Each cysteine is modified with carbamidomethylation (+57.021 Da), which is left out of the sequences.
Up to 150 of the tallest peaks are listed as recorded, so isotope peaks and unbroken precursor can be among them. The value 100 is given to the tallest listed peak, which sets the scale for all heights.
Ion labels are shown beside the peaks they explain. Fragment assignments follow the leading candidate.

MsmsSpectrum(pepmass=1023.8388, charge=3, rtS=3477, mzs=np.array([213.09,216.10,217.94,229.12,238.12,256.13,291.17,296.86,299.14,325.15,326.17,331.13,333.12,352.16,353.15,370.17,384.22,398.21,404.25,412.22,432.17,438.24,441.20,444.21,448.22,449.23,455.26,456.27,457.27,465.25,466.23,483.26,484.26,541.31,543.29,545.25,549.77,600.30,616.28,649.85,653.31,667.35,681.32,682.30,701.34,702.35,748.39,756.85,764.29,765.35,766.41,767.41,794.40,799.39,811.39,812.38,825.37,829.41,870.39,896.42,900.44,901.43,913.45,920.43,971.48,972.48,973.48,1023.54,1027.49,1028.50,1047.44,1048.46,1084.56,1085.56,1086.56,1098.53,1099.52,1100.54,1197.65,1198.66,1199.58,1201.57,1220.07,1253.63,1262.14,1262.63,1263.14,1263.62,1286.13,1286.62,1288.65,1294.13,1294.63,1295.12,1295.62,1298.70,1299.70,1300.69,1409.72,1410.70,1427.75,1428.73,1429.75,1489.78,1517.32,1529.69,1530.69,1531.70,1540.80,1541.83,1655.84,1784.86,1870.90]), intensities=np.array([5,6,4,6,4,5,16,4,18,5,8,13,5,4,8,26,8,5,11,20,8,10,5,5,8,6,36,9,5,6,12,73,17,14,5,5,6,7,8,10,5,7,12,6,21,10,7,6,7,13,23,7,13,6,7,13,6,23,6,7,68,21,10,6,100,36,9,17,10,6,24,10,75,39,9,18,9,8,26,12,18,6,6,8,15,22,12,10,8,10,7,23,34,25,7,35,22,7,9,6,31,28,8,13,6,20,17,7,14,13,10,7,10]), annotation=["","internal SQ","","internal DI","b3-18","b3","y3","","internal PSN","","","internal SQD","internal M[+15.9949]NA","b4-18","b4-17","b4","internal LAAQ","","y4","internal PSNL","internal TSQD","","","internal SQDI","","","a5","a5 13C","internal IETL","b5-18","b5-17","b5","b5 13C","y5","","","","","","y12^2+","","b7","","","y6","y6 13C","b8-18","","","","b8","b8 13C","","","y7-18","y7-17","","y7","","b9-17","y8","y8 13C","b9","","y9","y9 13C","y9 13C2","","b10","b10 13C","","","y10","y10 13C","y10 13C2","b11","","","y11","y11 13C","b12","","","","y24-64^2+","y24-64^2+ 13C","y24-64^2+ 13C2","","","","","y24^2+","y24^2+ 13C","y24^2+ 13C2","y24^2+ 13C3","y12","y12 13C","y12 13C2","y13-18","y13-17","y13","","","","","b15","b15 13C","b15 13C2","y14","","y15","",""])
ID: APSNLPSVM[+15.9949]NATSQDIETLLAAQCHLGSK
How sure: 95%
Also possible: none in contention
Modifications: oxidation on M9; Elemental formula: C128H213N37O46S2; Calculated mass: 3068.4907 Da; Precursor error: +1.3 ppm; Share of listed intensity explained: 76%; Cleavages seen: 22 of 28; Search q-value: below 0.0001; Protein: Small ribosomal subunit protein uS2 (RPS0, A0A2H3HG08); Protein positions: 2-30; Taxon: Gibberella zeae; Observed mass: 3068.495 Da; Residues whose order the peaks leave open: A1-S3, P6-S7, S13-Q14, G27-K29

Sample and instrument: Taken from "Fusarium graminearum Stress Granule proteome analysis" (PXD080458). Organism: Fusarium graminearum. Recorded for this sample: extract: stress granule-enriched fraction. The protease used was trypsin. Mass spectrometer: Q Exactive.